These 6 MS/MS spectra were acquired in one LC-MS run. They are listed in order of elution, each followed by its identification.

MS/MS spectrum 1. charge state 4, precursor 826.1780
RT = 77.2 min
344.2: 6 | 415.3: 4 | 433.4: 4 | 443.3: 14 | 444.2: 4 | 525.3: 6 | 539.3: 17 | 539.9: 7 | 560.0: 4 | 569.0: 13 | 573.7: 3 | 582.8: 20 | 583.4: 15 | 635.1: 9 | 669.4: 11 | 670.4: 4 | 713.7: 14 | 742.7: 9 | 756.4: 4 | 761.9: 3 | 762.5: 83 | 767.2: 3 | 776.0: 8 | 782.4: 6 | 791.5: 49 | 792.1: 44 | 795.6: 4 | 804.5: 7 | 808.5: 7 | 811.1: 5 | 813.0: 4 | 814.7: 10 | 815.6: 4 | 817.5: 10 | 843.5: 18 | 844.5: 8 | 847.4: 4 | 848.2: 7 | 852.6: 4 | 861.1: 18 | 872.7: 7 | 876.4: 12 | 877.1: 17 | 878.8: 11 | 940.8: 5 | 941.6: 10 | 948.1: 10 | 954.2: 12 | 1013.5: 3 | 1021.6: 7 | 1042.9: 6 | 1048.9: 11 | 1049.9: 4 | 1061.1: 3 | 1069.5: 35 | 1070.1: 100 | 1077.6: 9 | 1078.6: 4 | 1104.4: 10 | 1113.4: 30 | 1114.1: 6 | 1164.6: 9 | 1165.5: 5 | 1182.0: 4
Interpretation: [+229.1629]-NVPESSPHSPC[+57.0215]EGLPSEAALTPRPEGK[+229.1629]
Match confidence: very strong
Runners-up: none found
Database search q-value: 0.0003
Peaks accounted for: 433.4 (y2+), 1013.5 (y7+), 635.1 (y10++), 791.5 (y13++), 848.2 (y14++), 1069.5 (y18++), 713.7 (y18+++), 1113.4 (y19++), 878.8 (y23+++), 954.2 (y25+++), 344.2 (b1+), 443.3 (b2+), 669.4 (b4+), 756.4 (b5+), 843.5 (b6+), 1077.6 (b8+), 539.3 (b8++), 1164.6 (b9+), 582.8 (b9++), 776.0 (b12++), 804.5 (b13++), 861.1 (b14++), 444.2 (b2+ isotope), 670.4 (b4+ isotope), 844.5 (b6+ isotope), 1078.6 (b8+ isotope), 1165.5 (b9+ isotope)

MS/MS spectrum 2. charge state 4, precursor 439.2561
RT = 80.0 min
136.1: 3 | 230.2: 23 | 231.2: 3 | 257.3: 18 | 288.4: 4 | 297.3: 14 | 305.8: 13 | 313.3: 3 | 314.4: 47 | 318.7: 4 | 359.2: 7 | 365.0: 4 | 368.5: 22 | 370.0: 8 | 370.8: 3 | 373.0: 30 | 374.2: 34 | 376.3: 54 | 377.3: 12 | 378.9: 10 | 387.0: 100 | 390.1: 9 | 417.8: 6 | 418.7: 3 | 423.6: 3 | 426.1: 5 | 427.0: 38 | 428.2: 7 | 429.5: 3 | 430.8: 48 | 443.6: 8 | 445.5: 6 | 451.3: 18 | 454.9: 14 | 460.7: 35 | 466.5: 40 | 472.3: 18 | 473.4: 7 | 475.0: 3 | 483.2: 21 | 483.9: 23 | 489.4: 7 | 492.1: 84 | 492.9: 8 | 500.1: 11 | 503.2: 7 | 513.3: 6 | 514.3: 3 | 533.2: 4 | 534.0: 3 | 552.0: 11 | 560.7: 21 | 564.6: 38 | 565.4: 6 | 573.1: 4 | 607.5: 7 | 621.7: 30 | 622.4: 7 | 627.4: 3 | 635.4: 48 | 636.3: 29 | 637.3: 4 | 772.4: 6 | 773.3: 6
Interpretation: [+229.1629]-ELYHILENHK[+229.1629]
Match confidence: very strong
Runners-up: none found
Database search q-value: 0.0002
Peaks accounted for: 376.3 (y1+), 513.3 (y2+), 257.3 (y2++), 627.4 (y3+), 314.4 (y3++), 378.9 (y4++), 492.1 (y6++), 560.7 (y7++), 374.2 (y7+++), 359.2 (b1+), 472.3 (b2+), 635.4 (b3+), 772.4 (b4+), 387.0 (b4++), 500.1 (b6++), 564.6 (b7++), 621.7 (b8++), 136.1 (immonium Y), 377.3 (y1+ isotope), 473.4 (b2+ isotope)

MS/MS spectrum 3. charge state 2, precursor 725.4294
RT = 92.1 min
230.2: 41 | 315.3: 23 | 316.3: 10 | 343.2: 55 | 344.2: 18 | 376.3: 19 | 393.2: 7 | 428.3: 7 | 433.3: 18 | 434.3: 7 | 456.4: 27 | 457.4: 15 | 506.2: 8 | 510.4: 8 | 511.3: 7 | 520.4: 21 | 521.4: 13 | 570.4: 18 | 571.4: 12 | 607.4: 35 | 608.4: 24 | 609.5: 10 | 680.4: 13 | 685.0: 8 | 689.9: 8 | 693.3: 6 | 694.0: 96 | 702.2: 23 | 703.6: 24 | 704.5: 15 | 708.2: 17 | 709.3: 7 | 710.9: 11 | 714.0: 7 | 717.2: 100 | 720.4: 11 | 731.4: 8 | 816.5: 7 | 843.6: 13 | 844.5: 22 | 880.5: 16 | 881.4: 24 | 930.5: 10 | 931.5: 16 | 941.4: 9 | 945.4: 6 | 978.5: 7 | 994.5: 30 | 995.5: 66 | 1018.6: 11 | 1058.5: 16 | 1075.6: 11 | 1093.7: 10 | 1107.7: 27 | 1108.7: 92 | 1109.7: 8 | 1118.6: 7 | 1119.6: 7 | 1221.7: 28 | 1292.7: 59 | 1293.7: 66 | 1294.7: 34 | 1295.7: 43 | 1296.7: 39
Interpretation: [+229.1629]-IINC[+57.0215]LSSGK[+229.1629]
Match confidence: very strong
Runners-up: none found
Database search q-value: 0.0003
Peaks accounted for: 376.3 (y1+), 433.3 (y2+), 520.4 (y3+), 607.4 (y4+), 720.4 (y5+), 880.5 (y6+), 994.5 (y7+), 1107.7 (y8+), 343.2 (b1+), 456.4 (b2+), 570.4 (b3+), 843.6 (b5+), 930.5 (b6+), 315.3 (a1+), 428.3 (a2+), 434.3 (y2+ isotope)

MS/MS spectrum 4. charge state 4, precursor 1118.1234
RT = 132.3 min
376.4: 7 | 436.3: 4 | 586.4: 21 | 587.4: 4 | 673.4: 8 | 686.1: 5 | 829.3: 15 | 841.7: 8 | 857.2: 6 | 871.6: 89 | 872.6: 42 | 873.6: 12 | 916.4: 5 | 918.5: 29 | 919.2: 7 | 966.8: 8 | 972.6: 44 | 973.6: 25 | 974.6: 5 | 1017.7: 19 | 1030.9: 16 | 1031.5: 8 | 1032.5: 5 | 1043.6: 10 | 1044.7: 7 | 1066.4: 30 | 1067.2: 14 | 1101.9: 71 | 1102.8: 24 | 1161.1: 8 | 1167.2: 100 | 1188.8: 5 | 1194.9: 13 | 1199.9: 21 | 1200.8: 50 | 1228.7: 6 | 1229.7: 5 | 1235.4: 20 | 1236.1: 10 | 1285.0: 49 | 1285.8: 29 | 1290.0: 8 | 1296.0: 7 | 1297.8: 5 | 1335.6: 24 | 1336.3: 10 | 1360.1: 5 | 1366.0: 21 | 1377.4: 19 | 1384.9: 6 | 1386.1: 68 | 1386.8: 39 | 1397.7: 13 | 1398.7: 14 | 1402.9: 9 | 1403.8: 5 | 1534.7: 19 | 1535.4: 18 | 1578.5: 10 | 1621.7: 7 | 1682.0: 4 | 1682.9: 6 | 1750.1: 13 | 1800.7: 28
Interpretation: [+229.1629]-TK[+229.1629]PLASVTNANTSSTQAAPVAVTTPTVSSGQATPTSPIK[+229.1629]
Match confidence: very strong
Runners-up: none found
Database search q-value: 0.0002
Peaks accounted for: 376.4 (y1+), 586.4 (y3+), 673.4 (y4+), 871.6 (y6+), 436.3 (y6++), 972.6 (y7+), 1043.6 (y8+), 1228.7 (y10+), 1402.9 (y12+), 686.1 (b9++), 829.3 (b12++), 966.8 (b15++), 1030.9 (b16++), 1066.4 (b17++), 1101.9 (b18++), 1199.9 (b20++), 1235.4 (b21++), 1285.0 (b22++), 1335.6 (b23++), 1386.1 (b24++), 1534.7 (b27++), 1621.7 (b29++), 1297.8 (y11-H2O+), 1384.9 (y12-H2O+), 1682.0 (y15-H2O+), 1682.9 (y15-NH3+), 587.4 (y3+ isotope), 872.6 (y6+ isotope), 973.6 (y7+ isotope), 1044.7 (y8+ isotope), 1229.7 (y10+ isotope), 1403.8 (y12+ isotope)

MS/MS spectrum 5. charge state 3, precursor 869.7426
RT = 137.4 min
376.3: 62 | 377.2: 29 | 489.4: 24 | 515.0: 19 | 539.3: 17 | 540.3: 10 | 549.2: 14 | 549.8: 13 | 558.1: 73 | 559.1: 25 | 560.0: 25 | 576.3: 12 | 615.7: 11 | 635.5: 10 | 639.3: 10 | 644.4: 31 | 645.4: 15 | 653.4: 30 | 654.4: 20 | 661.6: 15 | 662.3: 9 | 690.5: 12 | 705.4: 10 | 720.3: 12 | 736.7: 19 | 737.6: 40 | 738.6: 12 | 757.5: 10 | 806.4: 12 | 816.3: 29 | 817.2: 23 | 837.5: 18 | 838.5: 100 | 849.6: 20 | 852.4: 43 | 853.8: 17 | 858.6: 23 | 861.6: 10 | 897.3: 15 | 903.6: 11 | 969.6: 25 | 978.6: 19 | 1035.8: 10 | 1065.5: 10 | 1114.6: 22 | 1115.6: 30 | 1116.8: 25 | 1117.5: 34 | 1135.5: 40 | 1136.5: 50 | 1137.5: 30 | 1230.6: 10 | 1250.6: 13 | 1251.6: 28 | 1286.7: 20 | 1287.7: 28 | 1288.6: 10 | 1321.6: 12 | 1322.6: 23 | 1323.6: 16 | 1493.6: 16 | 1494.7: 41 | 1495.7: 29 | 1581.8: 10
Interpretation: [+229.1629]-MDIDDGTSAWGDPNSYNYK[+229.1629]
Match confidence: very strong
Runners-up: none found
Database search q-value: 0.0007
Peaks accounted for: 376.3 (y1+), 539.3 (y2+), 653.4 (y3+), 903.6 (y5+), 1114.6 (y7+), 558.1 (y7++), 1286.7 (y9+), 1135.5 (b9+), 1321.6 (b10+), 661.6 (b10++), 1493.6 (b12+), 1117.5 (b9-H2O+), 816.3 (y4+ or y12++)

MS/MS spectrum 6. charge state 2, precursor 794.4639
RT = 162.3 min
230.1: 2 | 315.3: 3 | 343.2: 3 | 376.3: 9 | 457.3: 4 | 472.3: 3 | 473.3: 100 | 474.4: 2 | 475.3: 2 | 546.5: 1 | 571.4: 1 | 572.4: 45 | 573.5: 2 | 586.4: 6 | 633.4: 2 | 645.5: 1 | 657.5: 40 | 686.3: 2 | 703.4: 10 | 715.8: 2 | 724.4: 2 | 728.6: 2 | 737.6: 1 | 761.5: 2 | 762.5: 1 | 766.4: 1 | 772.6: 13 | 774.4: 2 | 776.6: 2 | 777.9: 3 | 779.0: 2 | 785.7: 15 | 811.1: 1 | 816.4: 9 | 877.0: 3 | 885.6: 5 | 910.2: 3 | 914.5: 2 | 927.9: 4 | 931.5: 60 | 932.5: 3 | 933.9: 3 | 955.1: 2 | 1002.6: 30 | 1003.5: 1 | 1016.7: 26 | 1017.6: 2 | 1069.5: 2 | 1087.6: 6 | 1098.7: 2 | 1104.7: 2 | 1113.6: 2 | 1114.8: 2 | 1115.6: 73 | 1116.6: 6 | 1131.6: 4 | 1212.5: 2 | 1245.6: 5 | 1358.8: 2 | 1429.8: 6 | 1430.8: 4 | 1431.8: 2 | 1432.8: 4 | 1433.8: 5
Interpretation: [+229.1629]-LNDMIDAIPK[+229.1629]
Match confidence: very strong
Runners-up: none found
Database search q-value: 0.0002
Peaks accounted for: 376.3 (y1+), 473.3 (y2+), 586.4 (y3+), 657.5 (y4+), 772.6 (y5+), 885.6 (y6+), 1016.7 (y7+), 1131.6 (y8+), 1245.6 (y9+), 343.2 (b1+), 457.3 (b2+), 572.4 (b3+), 703.4 (b4+), 816.4 (b5+), 931.5 (b6+), 1002.6 (b7+), 1115.6 (b8+), 686.3 (b4-NH3+), 315.3 (a1+), 1087.6 (a8+), 785.7 (p-H2O++), 474.4 (y2+ isotope), 573.5 (b3+ isotope), 932.5 (b6+ isotope), 1003.5 (b7+ isotope), 1017.6 (y7+ isotope), 1116.6 (b8+ isotope)

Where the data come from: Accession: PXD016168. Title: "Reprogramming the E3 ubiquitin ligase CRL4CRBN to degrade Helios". This sample is of Homo sapiens origin. Experimental condition: run type: fraction series; strain: Jurkat; material: cells; health: T-cell acute lymphoblastic leukemia cell line; time: 4 hours; tmt channels: vehicle (DMSO) x3, ALV1 1 µM, ALV2 1 µM; fraction: 7. Digestion: trypsin. MS2 spectra: CID, acquired on Orbitrap Fusion Lumos. Low-resolution MS/MS; allow 0.5 m/z on fragment masses.